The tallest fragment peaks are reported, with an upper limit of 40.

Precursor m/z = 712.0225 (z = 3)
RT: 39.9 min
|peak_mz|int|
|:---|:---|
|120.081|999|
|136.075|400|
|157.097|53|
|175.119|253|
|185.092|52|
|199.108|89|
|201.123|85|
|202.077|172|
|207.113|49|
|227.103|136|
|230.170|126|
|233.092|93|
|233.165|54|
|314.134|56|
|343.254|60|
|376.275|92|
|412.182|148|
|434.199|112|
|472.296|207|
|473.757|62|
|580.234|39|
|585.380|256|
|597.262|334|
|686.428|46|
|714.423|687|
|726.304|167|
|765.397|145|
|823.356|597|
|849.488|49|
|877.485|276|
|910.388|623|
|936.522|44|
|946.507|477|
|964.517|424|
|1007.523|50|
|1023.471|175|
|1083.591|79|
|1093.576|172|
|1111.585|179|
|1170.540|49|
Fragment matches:
175.119 y1 +R
434.199 y4 +GSD
597.262 y5 +Y
726.304 y6 +E
823.356 y7 +P
412.182 y7^2
910.388 y8 +S
1023.471 y9 +I
1170.540 y10 +F
343.254 b1 +(tmt)-I
472.296 b2 +E
585.380 b3 +I
714.423 b4 +E
877.485 b5 +Y
964.517 b6 +S
1111.585 b7 +F
580.234 y5-NH3
946.507 b6-H2O
1093.576 b7-H2O
686.428 a4
849.488 a5
936.522 a6
1083.591 a7
157.097 internal SP-CO
185.092 internal SP
199.108 internal PE-CO
201.123 internal IS
227.103 internal PE
314.134 internal SPE
120.081 imm F
136.075 imm Y
230.170 tag ion
Peptide: (tmt)-IEIEYSFISPEYGSDR (very strong, 99%)
Modifications: a TMT 6/10/11-plex tag on the N-terminus
Chemical formula: C94[13C]4H145N20[15N]O32

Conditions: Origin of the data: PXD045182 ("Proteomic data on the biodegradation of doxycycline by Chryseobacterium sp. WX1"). The sample comes from Chryseobacterium sp. P567. Sample conditions: strain: WX1; material: cells; time: 24 h; medium: doxycycline degradation medium. The digesting enzyme was trypsin. Run on Orbitrap Exploris 480, fragmented with HCD.